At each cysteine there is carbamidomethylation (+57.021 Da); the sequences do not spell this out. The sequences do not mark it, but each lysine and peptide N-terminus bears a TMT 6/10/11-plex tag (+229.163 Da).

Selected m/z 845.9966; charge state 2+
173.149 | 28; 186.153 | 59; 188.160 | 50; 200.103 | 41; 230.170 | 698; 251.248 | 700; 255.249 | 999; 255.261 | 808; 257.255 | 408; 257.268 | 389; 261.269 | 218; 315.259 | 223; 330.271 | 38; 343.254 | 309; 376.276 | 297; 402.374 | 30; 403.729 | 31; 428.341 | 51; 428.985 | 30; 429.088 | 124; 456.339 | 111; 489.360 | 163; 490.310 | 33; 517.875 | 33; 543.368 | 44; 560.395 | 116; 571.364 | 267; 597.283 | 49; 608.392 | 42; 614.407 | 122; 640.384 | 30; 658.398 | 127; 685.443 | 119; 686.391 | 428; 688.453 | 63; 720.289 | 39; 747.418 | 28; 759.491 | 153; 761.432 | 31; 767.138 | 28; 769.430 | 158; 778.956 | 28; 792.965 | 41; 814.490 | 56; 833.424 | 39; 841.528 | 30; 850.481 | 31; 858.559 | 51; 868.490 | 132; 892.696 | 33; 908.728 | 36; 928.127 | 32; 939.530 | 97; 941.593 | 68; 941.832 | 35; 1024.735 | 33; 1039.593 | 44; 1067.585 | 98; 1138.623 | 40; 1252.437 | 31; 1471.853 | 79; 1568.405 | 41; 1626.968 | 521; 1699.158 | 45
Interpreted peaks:
- y1 +K, 376.276
- y2 +L, 489.360
- y3 +A, 560.395
- y4 +Q, 688.453
- y5 +A, 759.491
- y6 +V, 858.559
- b1 +L, 343.254
- b2 +I, 456.339
- b3 +D, 571.364
- b4 +D, 686.391
- b5 +M(+15.99), 833.424
- y6-NH3, 841.528
- y7-CH4SO, 941.593
- b5-CH4SO, 769.430
- b6-CH4SO, 868.490
- b7-CH4SO, 939.530
- b8-CH4SO, 1067.585
- b9-CH4SO, 1138.623
- a1, 315.259
- a2, 428.341
- a3, 543.368
- a4, 658.398
- whole tag, 230.170
Top hit: LIDDM(+15.99)VAQALK - secure
Mods: oxidation on M5
Elemental formula: C69[13C]8H133N15[15N]2O22S
Theoretical neutral mass: 1689.9741 Da
Intensity explained: 40%
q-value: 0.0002
Residues whose order the peaks leave open: none

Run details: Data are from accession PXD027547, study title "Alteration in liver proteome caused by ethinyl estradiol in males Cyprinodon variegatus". The biological material was derived from Cyprinodon variegatus. Recorded for this sample: run type: fraction series; material: liver; sex: male; TMT mix: 5 ethinyl estradiol 100 ng/L pools and 5 solvent control (DMSO) pools; time: 7 days exposure. Protein digestion was performed with trypsin. Acquisition was done on LTQ Orbitrap Elite.